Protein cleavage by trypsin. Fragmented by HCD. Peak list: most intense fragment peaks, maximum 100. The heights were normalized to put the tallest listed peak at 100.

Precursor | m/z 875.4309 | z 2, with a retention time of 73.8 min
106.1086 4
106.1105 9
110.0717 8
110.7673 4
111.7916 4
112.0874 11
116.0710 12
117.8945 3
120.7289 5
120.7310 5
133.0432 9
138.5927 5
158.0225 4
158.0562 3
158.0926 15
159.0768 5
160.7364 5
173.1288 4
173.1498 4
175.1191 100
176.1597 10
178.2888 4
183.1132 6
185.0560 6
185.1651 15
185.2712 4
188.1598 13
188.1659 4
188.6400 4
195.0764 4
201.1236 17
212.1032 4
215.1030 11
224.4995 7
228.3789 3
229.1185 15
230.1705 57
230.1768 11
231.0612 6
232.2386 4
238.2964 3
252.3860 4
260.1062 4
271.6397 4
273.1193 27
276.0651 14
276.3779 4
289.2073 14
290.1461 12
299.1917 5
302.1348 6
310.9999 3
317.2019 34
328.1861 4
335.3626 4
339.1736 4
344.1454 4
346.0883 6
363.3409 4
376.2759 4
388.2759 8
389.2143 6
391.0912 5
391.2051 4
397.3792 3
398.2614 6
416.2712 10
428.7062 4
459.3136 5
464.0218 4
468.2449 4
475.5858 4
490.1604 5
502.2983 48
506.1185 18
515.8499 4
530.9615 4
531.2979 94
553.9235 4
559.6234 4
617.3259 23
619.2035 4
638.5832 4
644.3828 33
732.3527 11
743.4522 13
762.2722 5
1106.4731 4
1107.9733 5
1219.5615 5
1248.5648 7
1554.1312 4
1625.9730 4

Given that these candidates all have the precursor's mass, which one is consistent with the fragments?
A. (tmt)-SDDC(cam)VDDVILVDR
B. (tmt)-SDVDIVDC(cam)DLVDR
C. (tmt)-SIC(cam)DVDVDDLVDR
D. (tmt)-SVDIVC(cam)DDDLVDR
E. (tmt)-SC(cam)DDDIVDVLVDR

(tmt)-SVDIVC(cam)DDDLVDR, candidate D. A count of matched b and y ions gives 6 for A, 9 for B, 8 for C, 14 for D and 6 for E.

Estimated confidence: near certain, 99%
Fragment matches:
m/z 175.1191: y1 +R
m/z 290.1461: y2 +D
m/z 389.2143: y3 +V
m/z 502.2983: y4 +L
m/z 617.3259: y5 +D
m/z 732.3527: y6 +D
m/z 1106.4731: y9 +VC(cam)D
m/z 1219.5615: y10 +I
m/z 317.2019: b1 +(tmt)-S
m/z 416.2712: b2 +V
m/z 531.2979: b3 +D
m/z 644.3828: b4 +I
m/z 743.4522: b5 +V
m/z 1248.5648: b9
m/z 158.0926: y1-17
m/z 273.1193: y2-17
m/z 398.2614: b2-18
m/z 289.2073: a1
m/z 388.2759: a2
m/z 201.1236: DI-28 internal
m/z 215.1030: VD internal
m/z 229.1185: DI internal
m/z 231.0612: DD internal
m/z 260.1062: VC(cam) internal
m/z 276.0651: C(cam)D internal
m/z 328.1861: VDI internal
m/z 344.1454: DDL internal
m/z 346.0883: DDD internal
m/z 391.0912: C(cam)DD internal
m/z 490.1604: VC(cam)DD internal
m/z 506.1185: C(cam)DDD internal
m/z 112.0874: immonium R-17
m/z 133.0432: immonium C(cam)
m/z 230.1705: whole tag